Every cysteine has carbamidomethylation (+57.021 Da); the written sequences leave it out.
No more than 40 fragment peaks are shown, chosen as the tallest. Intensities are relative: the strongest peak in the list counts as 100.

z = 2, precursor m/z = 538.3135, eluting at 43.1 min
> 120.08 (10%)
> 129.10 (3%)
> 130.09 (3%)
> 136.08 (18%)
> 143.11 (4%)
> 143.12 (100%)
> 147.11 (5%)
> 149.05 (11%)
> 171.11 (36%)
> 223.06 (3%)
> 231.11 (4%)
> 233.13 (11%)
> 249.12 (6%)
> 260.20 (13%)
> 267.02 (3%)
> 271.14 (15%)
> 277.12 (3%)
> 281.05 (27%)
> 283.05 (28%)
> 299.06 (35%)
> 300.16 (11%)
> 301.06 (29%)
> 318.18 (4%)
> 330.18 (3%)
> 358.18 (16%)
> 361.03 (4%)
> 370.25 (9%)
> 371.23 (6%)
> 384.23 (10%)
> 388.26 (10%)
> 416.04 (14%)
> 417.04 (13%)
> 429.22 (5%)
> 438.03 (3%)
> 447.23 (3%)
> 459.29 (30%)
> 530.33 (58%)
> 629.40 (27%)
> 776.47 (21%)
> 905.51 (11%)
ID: GIEFVAAQLK [99%]
PTMs: none; Chemical formula: C50H82N12O14; Mass error: +4.7 ppm; Backbone bonds with an ion: 8 of 9
Annotated peaks:
> 120.08 (10%) [Imm-F]
> 129.10 (3%) [y1-H2O]
> 130.09 (3%) [y1-NH3]
> 136.08 (18%) [?]
> 143.11 (4%) [?]
> 143.12 (100%) [a2]
> 147.11 (5%) [y1]
> 149.05 (11%) [?]
> 171.11 (36%) [b2]
> 223.06 (3%) [?]
> 231.11 (4%) [?]
> 233.13 (11%) [?]
> 249.12 (6%) [internal EF-CO]
> 260.20 (13%) [y2]
> 267.02 (3%) [?]
> 271.14 (15%) [internal AAQ]
> 277.12 (3%) [internal EF]
> 281.05 (27%) [?]
> 283.05 (28%) [?]
> 299.06 (35%) [?]
> 300.16 (11%) [b3]
> 301.06 (29%) [?]
> 318.18 (4%) [internal FVA]
> 330.18 (3%) [?]
> 358.18 (16%) [?]
> 361.03 (4%) [?]
> 370.25 (9%) [y3-H2O]
> 371.23 (6%) [y3-NH3]
> 384.23 (10%) [internal AAQL]
> 388.26 (10%) [y3]
> 416.04 (14%) [?]
> 417.04 (13%) [?]
> 429.22 (5%) [b4-H2O]
> 438.03 (3%) [?]
> 447.23 (3%) [b4]
> 459.29 (30%) [y4]
> 530.33 (58%) [y5]
> 629.40 (27%) [y6]
> 776.47 (21%) [y7]
> 905.51 (11%) [y8]

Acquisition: The material is from Homo sapiens. The technique used to fragment the peptides was HCD.